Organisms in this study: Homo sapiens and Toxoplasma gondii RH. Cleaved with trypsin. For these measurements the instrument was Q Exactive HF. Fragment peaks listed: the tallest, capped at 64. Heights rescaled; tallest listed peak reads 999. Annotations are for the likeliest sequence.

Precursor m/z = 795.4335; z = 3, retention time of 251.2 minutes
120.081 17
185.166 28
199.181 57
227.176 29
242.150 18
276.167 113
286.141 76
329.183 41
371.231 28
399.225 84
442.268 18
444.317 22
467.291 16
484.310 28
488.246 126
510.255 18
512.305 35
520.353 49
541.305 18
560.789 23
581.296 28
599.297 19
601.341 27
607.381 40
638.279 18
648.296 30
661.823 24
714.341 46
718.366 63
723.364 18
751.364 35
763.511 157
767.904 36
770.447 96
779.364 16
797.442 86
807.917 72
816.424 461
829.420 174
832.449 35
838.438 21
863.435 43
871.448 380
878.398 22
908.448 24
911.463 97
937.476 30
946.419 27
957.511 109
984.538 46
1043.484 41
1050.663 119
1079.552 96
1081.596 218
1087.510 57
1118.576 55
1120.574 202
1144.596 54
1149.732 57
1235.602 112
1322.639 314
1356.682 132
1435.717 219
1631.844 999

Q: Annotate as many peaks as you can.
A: a2 199.181 | b2 227.176 | internal LQ 242.150 | y2 276.167 | internal LGD 286.141 | a4 371.231 | b4 399.225 | y4 488.246 | b5 512.305 | y9^2 560.789 | y5 601.341 | b6-18 607.381 | y11^2 661.823 | y12^2 718.366 | y13^2 767.904 | y14-17^2 807.917 | y14^2 816.424 | y7 829.420 | y15-18^2 871.448 | y8 957.511 | y17-18^2 984.538 | y19^2 1079.552 | y9 1120.574 | y10 1235.602 | y11 1322.639 | y12 1435.717 | y14 1631.844

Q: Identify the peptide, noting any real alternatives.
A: LLGDLLQPVLSDYKNNIPDTR
Confidence: 99%

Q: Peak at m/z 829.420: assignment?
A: Ion y7 is the peak at m/z 829.420: the last 7 residues (NNIPDTR), charge 1+.

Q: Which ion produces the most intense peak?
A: m/z 1631.844 is identified as y14, representing the last 14 residues (PVLSDYKNNIPDTR), charge 1+.